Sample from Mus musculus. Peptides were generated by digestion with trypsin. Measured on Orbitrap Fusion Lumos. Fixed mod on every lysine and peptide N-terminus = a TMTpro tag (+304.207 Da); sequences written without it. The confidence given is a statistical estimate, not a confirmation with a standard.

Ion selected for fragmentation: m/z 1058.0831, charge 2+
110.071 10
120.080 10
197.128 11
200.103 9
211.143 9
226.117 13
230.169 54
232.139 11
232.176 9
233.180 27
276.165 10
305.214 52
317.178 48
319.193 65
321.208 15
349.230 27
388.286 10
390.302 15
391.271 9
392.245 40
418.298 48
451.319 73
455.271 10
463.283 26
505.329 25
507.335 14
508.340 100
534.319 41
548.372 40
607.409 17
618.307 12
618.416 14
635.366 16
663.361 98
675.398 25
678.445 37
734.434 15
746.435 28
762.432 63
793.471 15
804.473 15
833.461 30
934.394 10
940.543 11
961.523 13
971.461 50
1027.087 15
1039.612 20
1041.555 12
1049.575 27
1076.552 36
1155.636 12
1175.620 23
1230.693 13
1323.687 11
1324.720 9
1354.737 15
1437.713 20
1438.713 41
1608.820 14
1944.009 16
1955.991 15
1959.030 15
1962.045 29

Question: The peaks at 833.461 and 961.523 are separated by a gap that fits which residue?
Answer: The difference is 128.062, which corresponds to glutamine (Q), residue mass 128.059.

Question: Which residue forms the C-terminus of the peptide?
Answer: Lysine, i.e. K.

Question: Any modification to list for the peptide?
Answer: No modifications to list.

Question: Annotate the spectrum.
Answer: imm F = 120.080; AQ internal = 200.103; cleaved tag = 305.214; b1 = 392.245; y1 = 451.319; b2 = 463.283; y2 = 508.340; b3 = 534.319; y3 = 607.409; a4 = 635.366; b4 = 663.361; y4 = 678.445; a5 = 734.434; b5 = 762.432; y5 = 793.471; b6 = 833.461; y6 = 940.543; b7 = 961.523; y7 = 1039.612; precursor-NH3++ = 1049.575; b8 = 1076.552; b9 = 1175.620; b11 = 1437.713

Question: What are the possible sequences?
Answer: SAAEVAQDVFDAVGK - 0.99

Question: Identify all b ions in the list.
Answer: b1, b2, b3, b4, b5, b6, b7, b8, b9 and b11.

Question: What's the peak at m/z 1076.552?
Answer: The m/z 1076.552 peak is b8, meaning the first 8 residues (SAAEVAQD), charge 1+.